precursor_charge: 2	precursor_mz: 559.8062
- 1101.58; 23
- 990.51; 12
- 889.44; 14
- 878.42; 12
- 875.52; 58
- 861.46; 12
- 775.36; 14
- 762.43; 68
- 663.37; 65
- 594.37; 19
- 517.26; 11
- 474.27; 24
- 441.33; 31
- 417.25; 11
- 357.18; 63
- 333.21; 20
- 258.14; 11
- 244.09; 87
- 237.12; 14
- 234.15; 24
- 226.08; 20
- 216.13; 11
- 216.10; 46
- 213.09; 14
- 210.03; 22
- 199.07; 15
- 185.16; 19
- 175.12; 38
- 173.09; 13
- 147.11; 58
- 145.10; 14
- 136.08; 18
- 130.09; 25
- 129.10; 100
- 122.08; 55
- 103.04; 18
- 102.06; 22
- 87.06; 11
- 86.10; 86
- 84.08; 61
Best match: NELVSKDSVK (high)
Modifications: none; Molecular formula: C47H83N13O18; Mass error: -0.0 ppm; Intensity explained: 64%; Species: Saccharomyces cerevisiae
Interpreted peaks: y1+ (147.11); y3+ (333.21); y6+ (663.37); y7+ (762.43); y8+ (875.52); b2+ (244.09); b3+ (357.18); y1-H2O+ (129.10); y1-NH3+ (130.09); b2-H2O+ (226.08); a1+ (87.06); a2+ (216.10); int. SK (216.13); immonium K-NH3 (84.08); immonium L/I (86.10); immonium E (102.06)

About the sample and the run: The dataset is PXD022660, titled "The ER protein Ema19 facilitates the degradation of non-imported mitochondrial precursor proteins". The study covers Chlamydomonas reinhardtii and Saccharomyces cerevisiae. Enzymatic digestion was performed using trypsin. Tandem mass spectra were obtained on Q Exactive HF. These are deconvoluted peaks, so an ion of higher charge, the precursor included, can appear at its 1+ m/z.